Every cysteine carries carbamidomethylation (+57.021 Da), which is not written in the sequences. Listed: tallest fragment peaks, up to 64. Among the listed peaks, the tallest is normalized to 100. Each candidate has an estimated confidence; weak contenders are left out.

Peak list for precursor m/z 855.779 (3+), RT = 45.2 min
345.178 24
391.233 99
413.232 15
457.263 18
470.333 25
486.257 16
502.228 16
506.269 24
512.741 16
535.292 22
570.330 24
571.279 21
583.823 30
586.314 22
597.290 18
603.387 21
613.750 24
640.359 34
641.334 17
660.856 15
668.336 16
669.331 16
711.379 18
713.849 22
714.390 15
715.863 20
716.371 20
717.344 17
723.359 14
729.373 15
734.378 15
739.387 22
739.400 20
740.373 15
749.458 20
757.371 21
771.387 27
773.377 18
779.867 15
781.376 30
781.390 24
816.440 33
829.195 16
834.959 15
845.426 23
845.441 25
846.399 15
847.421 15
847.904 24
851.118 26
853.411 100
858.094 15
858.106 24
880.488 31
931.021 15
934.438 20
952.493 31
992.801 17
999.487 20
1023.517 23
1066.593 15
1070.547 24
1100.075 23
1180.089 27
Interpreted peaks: y3 = 391.233, y5 = 603.387, y7 = 880.488, y9 = 1066.593, y11^2+ = 640.359, y13^2+ = 734.378, b7 = 757.371, b9 = 999.487, b6-18 = 668.336, a7 = 729.373
Sequence: VTEQIDALEVMGVNSVNYLVFPK
Confidence in the match: probable, 90%
Also possible: -
PTMs: none | Elemental formula: C116H185N27O36S | Calculated mass: 2564.3196 Da | Intensity explained: 19% | Backbone bonds with an ion: 8 of 22 | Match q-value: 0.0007 | Order not fixed by the main ion series: V1-A7, L8-E9, M11-G12, V13-N14, S15-V16, N17-Y18, L19-V20, F21-K23

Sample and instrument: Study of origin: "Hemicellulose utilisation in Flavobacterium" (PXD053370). The biological material was derived from Flavobacterium sp. F52. Recorded for this sample: strain: DSM2064 (UW101); material: whole cells; medium: minimal A medium with xyloglucan. Digestion: trypsin. Spectrometer: Orbitrap Fusion.